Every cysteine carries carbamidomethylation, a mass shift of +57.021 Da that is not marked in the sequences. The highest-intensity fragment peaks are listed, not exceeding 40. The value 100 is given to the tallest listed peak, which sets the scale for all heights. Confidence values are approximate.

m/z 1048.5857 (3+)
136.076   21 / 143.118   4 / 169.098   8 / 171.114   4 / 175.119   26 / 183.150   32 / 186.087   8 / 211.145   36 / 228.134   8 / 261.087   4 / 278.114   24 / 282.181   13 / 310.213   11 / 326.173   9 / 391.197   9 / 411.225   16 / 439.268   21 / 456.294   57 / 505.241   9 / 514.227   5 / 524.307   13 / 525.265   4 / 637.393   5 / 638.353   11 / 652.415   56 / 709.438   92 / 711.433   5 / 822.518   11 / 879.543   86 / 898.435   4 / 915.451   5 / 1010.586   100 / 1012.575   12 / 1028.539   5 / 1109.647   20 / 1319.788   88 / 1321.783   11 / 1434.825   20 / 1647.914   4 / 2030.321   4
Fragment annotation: y1 at 175.119; y4 at 456.294; y6 at 652.415; y7 at 709.438; y8 at 822.518; y9 at 879.543; y10 at 1010.586; y11 at 1109.647; y13 at 1319.788; y14 at 1434.825; y17 at 1647.914; b2 at 278.114; b3 at 391.197; b4 at 505.241; b8 at 915.451; b9 at 1028.539; y4-17 at 439.268; b2-17 at 261.087; b8-17 at 898.435; int IG-28 at 143.118; int PA at 169.098; int IG at 171.114; int PI-28 at 183.150; int GQ at 186.087; int PI at 211.145; int NL at 228.134; int PIA at 282.181; int PLV at 310.213; int DPL at 326.173; int PIAE at 411.225; int PIAEI at 524.307; int PIAEII at 637.393; imm. Y at 136.076
Sequences that fit:
  YNLNPIAEIIGIGQGGVDPLVMGLGPVPAIR, probability 99%
Modified residues: none; Molecular formula: C143H235N37O40S; Theoretical neutral mass: 3142.7213 Da; Mass error: +4.4 ppm; Matched intensity: 94%; Backbone bonds with an ion: 16 of 30; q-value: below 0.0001; From protein: Acetyl-CoA C-acetyltransferase (HMPREF9195_01621, A0AA87TEM2); Neutral mass: 3142.735 Da; Residues the ladder does not order: Y1-N2, P5-E8, I10-Q14, G15-V17, P19-L20, P26-V27, P28-I30

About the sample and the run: The sample: material: cell pellet. Proteins were digested with trypsin. Source instrument: Q Exactive.